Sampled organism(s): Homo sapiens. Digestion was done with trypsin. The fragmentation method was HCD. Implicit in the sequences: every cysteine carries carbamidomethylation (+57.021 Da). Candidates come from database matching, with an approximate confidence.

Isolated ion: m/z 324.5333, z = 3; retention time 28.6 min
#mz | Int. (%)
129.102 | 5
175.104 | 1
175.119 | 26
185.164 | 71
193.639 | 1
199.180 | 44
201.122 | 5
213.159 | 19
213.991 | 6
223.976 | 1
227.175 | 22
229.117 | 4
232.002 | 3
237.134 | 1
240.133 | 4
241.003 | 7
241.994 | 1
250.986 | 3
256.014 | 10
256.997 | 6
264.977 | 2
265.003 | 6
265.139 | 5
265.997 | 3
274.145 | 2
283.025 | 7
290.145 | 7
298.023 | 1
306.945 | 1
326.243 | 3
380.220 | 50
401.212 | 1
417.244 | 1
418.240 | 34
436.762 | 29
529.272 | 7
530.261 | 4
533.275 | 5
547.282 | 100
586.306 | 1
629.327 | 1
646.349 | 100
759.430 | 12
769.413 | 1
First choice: VLLVEKDR
P(correct): 0.99
Elemental formula: C43H78N12O13; Precursor error: -3.1 ppm; Share of listed intensity explained: 87%; Protein: Centrosomal protein of 83 kDa (CEP83, Q9Y592); Organism: Homo sapiens; Neutral mass: 970.578 Da; Order not fixed by the main ion series: none
Explained peaks: 175.119 y1; 185.164 a2; 199.180 LL-CO internal; 201.122 VE-CO internal; 213.159 b2; 227.175 LL internal; 229.117 VE internal; 265.139 y4-H2O++; 274.145 y4++; 290.145 y2; 326.243 b3; 380.220 y6++; 401.212 y3-NH3; 418.240 y3; 436.762 y7++; 529.272 y4-H2O; 530.261 y4-NH3; 547.282 y4; 629.327 y5-NH3; 646.349 y5; 759.430 y6